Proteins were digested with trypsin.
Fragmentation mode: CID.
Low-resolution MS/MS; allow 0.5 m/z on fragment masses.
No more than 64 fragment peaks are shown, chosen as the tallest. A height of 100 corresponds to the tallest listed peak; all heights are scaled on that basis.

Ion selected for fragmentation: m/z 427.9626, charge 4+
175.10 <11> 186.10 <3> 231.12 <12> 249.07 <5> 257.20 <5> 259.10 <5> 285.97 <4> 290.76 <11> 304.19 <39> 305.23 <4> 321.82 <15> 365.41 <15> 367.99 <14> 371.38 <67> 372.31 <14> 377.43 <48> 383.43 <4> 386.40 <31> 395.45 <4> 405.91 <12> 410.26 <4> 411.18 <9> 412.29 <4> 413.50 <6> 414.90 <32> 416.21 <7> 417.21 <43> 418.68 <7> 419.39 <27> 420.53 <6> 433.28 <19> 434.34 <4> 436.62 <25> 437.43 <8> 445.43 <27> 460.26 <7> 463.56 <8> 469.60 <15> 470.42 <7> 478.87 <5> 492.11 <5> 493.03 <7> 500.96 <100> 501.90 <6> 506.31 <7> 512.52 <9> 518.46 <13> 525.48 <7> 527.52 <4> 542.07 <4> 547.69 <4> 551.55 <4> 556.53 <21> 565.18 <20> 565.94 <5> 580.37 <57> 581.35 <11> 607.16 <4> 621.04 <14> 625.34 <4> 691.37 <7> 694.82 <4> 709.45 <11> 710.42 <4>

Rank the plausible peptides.
ARREEETKEFEER (confidence 0.99)

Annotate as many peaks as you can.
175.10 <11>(y1) 186.10 <3>(none) 231.12 <12>(none) 249.07 <5>(none) 257.20 <5>(none) 259.10 <5>(none) 285.97 <4>(none) 290.76 <11>(y4 2+) 304.19 <39>(y2) 305.23 <4>(none) 321.82 <15>(b5 2+) 365.41 <15>(none) 367.99 <14>(none) 371.38 <67>(none) 372.31 <14>(none) 377.43 <48>(b9 3+ or b6-H2O 2+) 383.43 <4>(none) 386.40 <31>(b6 2+) 395.45 <4>(none) 405.91 <12>(none) 410.26 <4>(none) 411.18 <9>(none) 412.29 <4>(none) 413.50 <6>(none) 414.90 <32>(none) 416.21 <7>(none) 417.21 <43>(none) 418.68 <7>(none) 419.39 <27>(y6 2+) 420.53 <6>(none) 433.28 <19>(y3) 434.34 <4>(y3 isotope) 436.62 <25>(none) 437.43 <8>(none) 445.43 <27>(none) 460.26 <7>(none) 463.56 <8>(none) 469.60 <15>(b11 3+ or y7 2+) 470.42 <7>(none) 478.87 <5>(none) 492.11 <5>(none) 493.03 <7>(none) 500.96 <100>(b8 2+) 501.90 <6>(none) 506.31 <7>(none) 512.52 <9>(b12 3+) 518.46 <13>(none) 525.48 <7>(none) 527.52 <4>(none) 542.07 <4>(none) 547.69 <4>(none) 551.55 <4>(none) 556.53 <21>(b9-H2O 2+) 565.18 <20>(b9 2+) 565.94 <5>(none) 580.37 <57>(y4) 581.35 <11>(y4 isotope) 607.16 <4>(none) 621.04 <14>(none) 625.34 <4>(none) 691.37 <7>(y5-H2O) 694.82 <4>(none) 709.45 <11>(y5) 710.42 <4>(y5 isotope)

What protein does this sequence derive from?
Small ribosomal subunit protein uS5 (rpsE, A6QJ75), residues 2 to 14.

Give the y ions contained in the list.
y1, y2, y3, y4, y5 and y6.

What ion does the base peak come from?
The ion b8 2+ gives the peak at m/z 500.96; it corresponds to the first 8 residues (ARREEETK), charge 2+.